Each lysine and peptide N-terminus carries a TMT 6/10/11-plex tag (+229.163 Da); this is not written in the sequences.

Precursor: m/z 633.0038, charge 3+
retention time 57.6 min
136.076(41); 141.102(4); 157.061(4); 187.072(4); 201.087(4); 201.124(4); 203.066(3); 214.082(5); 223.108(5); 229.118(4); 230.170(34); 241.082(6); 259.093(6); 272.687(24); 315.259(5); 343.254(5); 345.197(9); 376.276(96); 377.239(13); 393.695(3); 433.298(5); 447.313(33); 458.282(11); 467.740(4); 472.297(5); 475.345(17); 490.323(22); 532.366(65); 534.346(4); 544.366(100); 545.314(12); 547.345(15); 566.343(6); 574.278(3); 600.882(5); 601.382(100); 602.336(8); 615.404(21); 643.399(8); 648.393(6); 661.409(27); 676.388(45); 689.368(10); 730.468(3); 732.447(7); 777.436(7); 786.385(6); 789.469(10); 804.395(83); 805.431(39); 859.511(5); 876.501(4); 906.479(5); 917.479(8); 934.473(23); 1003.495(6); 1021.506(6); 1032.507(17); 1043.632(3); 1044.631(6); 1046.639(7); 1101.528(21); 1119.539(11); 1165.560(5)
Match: FIGEEESSGAEGVK - 99%
Monoisotopic mass: 1895.9882 Da
Mass error: +0.7 ppm
Intensity explained: 42%
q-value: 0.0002
Source protein: Inositol-1-monophosphatase (Dmel\CG9391, Q7KTW5)
Protein's organism: Drosophila melanogaster
Observed mass: 1895.990 Da
Stretches of unproven order: none
Peak identities:
136.076(41) <none>; 141.102(4) <none>; 157.061(4) <none>; 187.072(4) <none>; 201.087(4) <none>; 201.124(4) <none>; 203.066(3) <none>; 214.082(5) <none>; 223.108(5) <none>; 229.118(4) <none>; 230.170(34) <cleaved tag>; 241.082(6) <none>; 259.093(6) <none>; 272.687(24) <none>; 315.259(5) <none>; 343.254(5) <none>; 345.197(9) <none>; 376.276(96) <y1>; 377.239(13) <b1>; 393.695(3) <none>; 433.298(5) <none>; 447.313(33) <none>; 458.282(11) <none>; 467.740(4) <none>; 472.297(5) <none>; 475.345(17) <y2>; 490.323(22) <b2>; 532.366(65) <y3>; 534.346(4) <none>; 544.366(100) <none>; 545.314(12) <none>; 547.345(15) <b3>; 566.343(6) <none>; 574.278(3) <none>; 600.882(5) <none>; 601.382(100) <none>; 602.336(8) <none>; 615.404(21) <none>; 643.399(8) <y4-H2O>; 648.393(6) <a4>; 661.409(27) <y4>; 676.388(45) <b4>; 689.368(10) <none>; 730.468(3) <none>; 732.447(7) <y5>; 777.436(7) <a5>; 786.385(6) <none>; 789.469(10) <y6>; 804.395(83) <none>; 805.431(39) <b5>; 859.511(5) <none>; 876.501(4) <y7>; 906.479(5) <a6>; 917.479(8) <none>; 934.473(23) <b6>; 1003.495(6) <b7-H2O>; 1021.506(6) <b7>; 1032.507(17) <none>; 1043.632(3) <none>; 1044.631(6) <none>; 1046.639(7) <none>; 1101.528(21) <none>; 1119.539(11) <none>; 1165.560(5) <b9>

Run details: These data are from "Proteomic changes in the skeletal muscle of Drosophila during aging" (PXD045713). Organism: Drosophila melanogaster. Cleavage enzyme: trypsin. Fragmentation: HCD; instrument: Orbitrap Fusion.